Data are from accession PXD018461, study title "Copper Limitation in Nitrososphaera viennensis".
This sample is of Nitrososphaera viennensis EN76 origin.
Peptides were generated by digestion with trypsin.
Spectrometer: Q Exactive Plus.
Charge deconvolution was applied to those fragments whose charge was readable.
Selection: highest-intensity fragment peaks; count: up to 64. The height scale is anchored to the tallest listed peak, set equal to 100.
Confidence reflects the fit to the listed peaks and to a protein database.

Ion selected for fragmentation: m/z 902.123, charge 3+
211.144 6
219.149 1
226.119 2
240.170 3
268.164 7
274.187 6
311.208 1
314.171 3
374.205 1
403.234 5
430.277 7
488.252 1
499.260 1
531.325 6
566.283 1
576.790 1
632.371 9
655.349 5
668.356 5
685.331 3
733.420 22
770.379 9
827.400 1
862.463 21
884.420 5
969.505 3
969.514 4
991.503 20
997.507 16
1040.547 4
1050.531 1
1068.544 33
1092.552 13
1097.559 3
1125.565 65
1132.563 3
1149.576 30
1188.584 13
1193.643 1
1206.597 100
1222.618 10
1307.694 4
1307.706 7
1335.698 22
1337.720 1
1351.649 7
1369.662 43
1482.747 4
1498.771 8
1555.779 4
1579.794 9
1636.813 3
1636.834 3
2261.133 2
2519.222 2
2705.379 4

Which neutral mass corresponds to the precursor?
M = (m/z − 1.00728) × 3 = 2703.347 Da.

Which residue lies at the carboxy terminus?
Arginine, symbol R.

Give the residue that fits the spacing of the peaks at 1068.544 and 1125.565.
Peak-to-peak difference 57.021; matches glycine (G), residue mass 57.021.

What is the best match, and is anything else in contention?
* ALEQGRN(deam)GGLAGPLYGGTEETTTGVVR (prob. 0.95)

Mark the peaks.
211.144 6 internal-PL
219.149 1 ?
226.119 2 internal-AGP
240.170 3 ?
268.164 7 internal-GPL
274.187 6 y2
311.208 1 ?
314.171 3 b3
374.205 1 internal-PLY
403.234 5 ?
430.277 7 y4
488.252 1 internal-PLYGG
499.260 1 ?
531.325 6 y5
566.283 1 y11-H2O++
576.790 1 ?
632.371 9 y6
655.349 5 b6
668.356 5 b14++
685.331 3 y13++
733.420 22 y7
770.379 9 b7
827.400 1 b8
862.463 21 y8
884.420 5 b9
969.505 3 ?
969.514 4 a10
991.503 20 y9
997.507 16 b10
1040.547 4 a11
1050.531 1 b11-H2O
1068.544 33 b11
1092.552 13 y10
1097.559 3 ?
1125.565 65 b12
1132.563 3 ?
1149.576 30 y11
1188.584 13 y12-H2O
1193.643 1 ?
1206.597 100 y12
1222.618 10 b13
1307.694 4 ?
1307.706 7 a14
1335.698 22 b14
1337.720 1 ?
1351.649 7 y13-H2O
1369.662 43 y13
1482.747 4 y14
1498.771 8 b15
1555.779 4 b16
1579.794 9 y15
1636.813 3 y16
1636.834 3 ?
2261.133 2 ?
2519.222 2 ?
2705.379 4 ?

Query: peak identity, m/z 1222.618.
At m/z 1222.618 the ion is b13, which denotes the first 13 residues (ALEQGRNGGLAGP), charge 1+.

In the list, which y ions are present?
y2, y4, y5, y6, y7, y8, y9, y10, y11, y12, y13, y14, y15 and y16.